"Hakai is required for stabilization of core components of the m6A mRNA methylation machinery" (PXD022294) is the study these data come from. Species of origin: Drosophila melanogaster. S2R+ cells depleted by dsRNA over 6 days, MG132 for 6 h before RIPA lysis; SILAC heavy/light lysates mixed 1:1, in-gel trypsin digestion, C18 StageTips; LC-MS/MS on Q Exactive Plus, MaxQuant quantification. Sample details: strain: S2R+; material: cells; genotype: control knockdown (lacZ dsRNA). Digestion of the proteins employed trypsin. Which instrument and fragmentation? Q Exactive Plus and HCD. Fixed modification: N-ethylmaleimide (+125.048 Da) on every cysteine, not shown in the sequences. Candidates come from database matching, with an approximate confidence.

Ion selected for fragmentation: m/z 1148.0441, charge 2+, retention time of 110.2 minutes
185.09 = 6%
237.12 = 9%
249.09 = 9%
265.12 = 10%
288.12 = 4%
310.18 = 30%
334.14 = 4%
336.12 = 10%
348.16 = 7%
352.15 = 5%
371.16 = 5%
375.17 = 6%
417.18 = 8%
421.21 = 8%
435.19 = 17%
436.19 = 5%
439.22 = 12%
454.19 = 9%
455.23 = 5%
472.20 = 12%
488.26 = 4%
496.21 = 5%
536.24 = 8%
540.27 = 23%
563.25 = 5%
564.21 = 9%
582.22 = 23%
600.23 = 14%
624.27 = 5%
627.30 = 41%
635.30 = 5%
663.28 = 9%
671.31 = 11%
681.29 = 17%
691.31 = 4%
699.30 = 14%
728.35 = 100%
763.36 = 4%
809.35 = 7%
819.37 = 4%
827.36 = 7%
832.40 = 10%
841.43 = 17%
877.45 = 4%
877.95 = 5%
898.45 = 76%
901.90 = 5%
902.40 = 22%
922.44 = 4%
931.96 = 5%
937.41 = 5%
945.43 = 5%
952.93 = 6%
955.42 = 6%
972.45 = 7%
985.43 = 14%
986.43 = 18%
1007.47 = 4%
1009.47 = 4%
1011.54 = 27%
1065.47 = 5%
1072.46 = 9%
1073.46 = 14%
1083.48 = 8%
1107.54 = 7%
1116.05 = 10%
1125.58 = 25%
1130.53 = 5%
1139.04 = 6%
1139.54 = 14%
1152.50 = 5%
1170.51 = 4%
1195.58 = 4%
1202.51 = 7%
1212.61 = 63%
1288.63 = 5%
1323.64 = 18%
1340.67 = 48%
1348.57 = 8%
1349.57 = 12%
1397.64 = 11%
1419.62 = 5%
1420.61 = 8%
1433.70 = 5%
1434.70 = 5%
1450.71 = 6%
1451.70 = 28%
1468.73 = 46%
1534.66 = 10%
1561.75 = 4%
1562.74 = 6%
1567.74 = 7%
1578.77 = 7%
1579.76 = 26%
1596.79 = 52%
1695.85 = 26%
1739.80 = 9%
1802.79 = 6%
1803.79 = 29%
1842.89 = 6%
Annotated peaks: 237.12 a2, 249.09 TM(ox) internal, 265.12 b2, 310.18 y2, 334.14 b3-H2O, 336.12 STM(ox) internal, 348.16 TM(ox)V internal, 352.15 b3, 375.17 M(ox)VQ internal, 421.21 y3-H2O, 435.19 b4-H2O, 439.22 y3, 536.24 b5-CH4SO, 540.27 y4, 582.22 b5-H2O, 600.23 b5, 627.30 y5, 635.30 b6-CH4SO, 671.31 a6, 681.29 b6-H2O, 699.30 b6, 728.35 y6, 763.36 b7-CH4SO, 809.35 b7-H2O, 827.36 b7, 841.43 y7, 898.45 y8, 937.41 b8-H2O, 955.42 b8, 1007.47 y18-NH3++, 1011.54 y9, 1065.47 b9-H2O, 1083.48 b9, 1116.05 p-CH4SO++, 1125.58 y10, 1139.04 p-H2O++, 1139.54 p-NH3++, 1152.50 b10-H2O, 1170.51 b10, 1195.58 y11-NH3, 1212.61 y11, 1323.64 y12-NH3, 1340.67 y12, 1397.64 b12, 1450.71 y13-H2O, 1451.70 y13-NH3, 1468.73 y13, 1567.74 b14, 1578.77 y14-H2O, 1579.76 y14-NH3, 1596.79 y14, 1695.85 y15, 1842.89 y16
Suggested sequence: TYSTM(ox)VQQQSNLGITSTEYK (high)
Mods: oxidation on M5; Intensity explained: 73%; Bond coverage: 17 of 19; Neutral mass: 2294.074 Da